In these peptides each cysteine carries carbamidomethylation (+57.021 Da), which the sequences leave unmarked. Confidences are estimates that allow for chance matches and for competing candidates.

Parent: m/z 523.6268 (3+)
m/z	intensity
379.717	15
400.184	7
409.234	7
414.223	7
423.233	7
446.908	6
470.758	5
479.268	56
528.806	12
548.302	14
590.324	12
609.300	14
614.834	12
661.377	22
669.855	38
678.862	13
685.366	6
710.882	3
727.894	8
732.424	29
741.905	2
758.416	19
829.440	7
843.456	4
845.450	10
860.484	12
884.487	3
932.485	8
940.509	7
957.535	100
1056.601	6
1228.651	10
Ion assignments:
| m/z | ion |
|---|---|
| 548.30 | y4 |
| 661.38 | y5 |
| 732.42 | y6 |
| 860.48 | y7 |
| 957.54 | y8 |
| 479.27 | y8^2+ |
| 1056.60 | y9 |
| 528.81 | y9^2+ |
| 1228.65 | y11 |
| 614.83 | y11^2+ |
| 678.86 | y12^2+ |
| 843.46 | y7-NH3 |
| 940.51 | y8-NH3 |
| 470.76 | y8-NH3^2+ |
| 669.86 | y12-H2O^2+ |
| 400.18 | int VQGD |
ID: IVQGDVPQALMNRK
P(correct): 99%
Could also be: none close
Modifications: none; Elemental formula: C67H117N21O20S; Mass error: +5.2 ppm; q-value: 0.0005; Measured neutral mass: 1567.859 Da

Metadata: The sample analysed here came from Arabidopsis thaliana. Experimental condition: strain: Col-0; time: 2.5 weeks growth; medium: soil, 16 hour photoperiod. Proteolytic enzyme: trypsin. Tandem mass spectra were obtained on Q Exactive.